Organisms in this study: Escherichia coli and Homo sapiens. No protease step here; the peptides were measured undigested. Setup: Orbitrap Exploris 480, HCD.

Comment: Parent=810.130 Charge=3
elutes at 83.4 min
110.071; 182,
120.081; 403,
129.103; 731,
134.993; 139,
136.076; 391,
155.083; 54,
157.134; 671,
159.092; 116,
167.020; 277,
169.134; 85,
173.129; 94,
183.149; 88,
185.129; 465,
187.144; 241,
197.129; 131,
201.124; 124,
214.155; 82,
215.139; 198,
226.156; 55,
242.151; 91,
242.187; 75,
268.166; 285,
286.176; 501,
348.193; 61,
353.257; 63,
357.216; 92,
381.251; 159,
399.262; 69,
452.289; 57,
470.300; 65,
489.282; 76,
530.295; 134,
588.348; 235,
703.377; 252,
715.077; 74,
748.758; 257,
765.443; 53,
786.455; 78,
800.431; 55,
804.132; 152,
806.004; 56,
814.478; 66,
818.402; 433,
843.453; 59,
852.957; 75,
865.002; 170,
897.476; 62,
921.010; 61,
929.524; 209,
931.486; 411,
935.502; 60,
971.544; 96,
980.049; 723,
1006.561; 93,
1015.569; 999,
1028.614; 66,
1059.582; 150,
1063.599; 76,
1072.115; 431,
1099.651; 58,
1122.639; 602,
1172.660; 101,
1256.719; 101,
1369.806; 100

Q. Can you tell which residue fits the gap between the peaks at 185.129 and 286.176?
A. Measured gap 101.047 versus residue mass 101.048: a match to threonine (T).

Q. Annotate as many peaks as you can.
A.
| m/z | ion |
|---|---|
| 489.28 | y4 |
| 588.35 | y5 |
| 703.38 | y6 |
| 818.40 | y7 |
| 931.49 | y8 |
| 1059.58 | y9 |
| 530.30 | y9^2 |
| 1172.66 | y10 |
| 814.48 | y14^2 |
| 865.00 | y15^2 |
| 929.52 | y16^2 |
| 980.05 | y17^2 |
| 1015.57 | y18^2 |
| 1072.12 | y19^2 |
| 715.08 | y19^3 |
| 1122.64 | y20^2 |
| 748.76 | y20^3 |
| 786.46 | y21^3 |
| 185.13 | b2 |
| 286.18 | b3 |
| 399.26 | b4 |
| 470.30 | b5 |
| 1256.72 | b12 |
| 1369.81 | b13 |
| 806.00 | b15^2 |
| 971.54 | y17-17^2 |
| 1006.56 | y18-18^2 |
| 1063.60 | y19-17^2 |
| 268.17 | b3-18 |
| 381.25 | b4-18 |
| 452.29 | b5-18 |
| 157.13 | a2 |
| 804.13 | precursor-18^3 |
| 173.13 | int(TV-28) |
| 187.14 | int(LT-28) |
| 197.13 | int(LT-18) |
| 201.12 | int(TV) |
| 215.14 | int(LT) |
| 242.19 | int(LK) |
| 357.22 | int(KID) |

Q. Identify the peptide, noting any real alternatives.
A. ALTLATETVRSILKIDDVVNTR
Estimated confidence: 99%